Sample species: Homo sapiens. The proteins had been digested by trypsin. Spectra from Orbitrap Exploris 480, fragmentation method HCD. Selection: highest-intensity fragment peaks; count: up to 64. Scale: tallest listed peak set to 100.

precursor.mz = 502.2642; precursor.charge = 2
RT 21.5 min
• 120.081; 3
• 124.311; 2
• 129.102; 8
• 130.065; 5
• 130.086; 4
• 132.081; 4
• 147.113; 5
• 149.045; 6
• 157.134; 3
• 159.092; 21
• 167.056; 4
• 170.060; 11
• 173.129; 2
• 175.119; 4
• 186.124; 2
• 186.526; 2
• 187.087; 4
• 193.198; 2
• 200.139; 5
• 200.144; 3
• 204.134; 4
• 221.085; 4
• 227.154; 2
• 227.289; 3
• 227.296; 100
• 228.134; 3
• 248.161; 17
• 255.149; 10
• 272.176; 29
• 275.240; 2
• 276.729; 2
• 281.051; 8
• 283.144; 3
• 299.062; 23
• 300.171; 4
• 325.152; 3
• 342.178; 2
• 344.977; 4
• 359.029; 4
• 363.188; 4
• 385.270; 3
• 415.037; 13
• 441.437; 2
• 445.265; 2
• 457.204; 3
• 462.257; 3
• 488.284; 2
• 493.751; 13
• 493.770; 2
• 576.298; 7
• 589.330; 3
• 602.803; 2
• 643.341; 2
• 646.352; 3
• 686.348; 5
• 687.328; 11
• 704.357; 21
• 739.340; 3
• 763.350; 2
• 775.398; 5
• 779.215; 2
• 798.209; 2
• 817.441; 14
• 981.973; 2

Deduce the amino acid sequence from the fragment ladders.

The precursor, m/z 502.2642 with charge state 2+, has neutral mass 1002.514 Da.

y series | from C-terminus | start H2O + H+ (19.018):
y1 147.113: +128.095 = K
y2 248.161: +101.048 = T
y3 363.188: +115.027 = D
y4 462.257: +99.069 = V
y5 576.298: +114.041 = N
y6 704.357: +128.059 = Q
y7 817.441: +113.084 = L/I
Mass difference, last y ion to MH+: 186.08 = W

Sequence matched: WIQNVDTK (theoretical mass 1002.513 Da). Telling L from I takes more than these masses.

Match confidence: 99%
Ion assignments: 129.102: y1-H2O | 130.086: y1-NH3 | 147.113: y1 | 159.092: immonium W | 248.161: y2 | 272.176: a2 | 300.171: b2 | 342.178: QNV internal | 363.188: y3 | 457.204: QNVD internal | 462.257: y4 | 493.751: precursor-NH3++ | 576.298: y5 | 686.348: y6-H2O | 687.328: y6-NH3 | 704.357: y6 | 739.340: b6-NH3 | 817.441: y7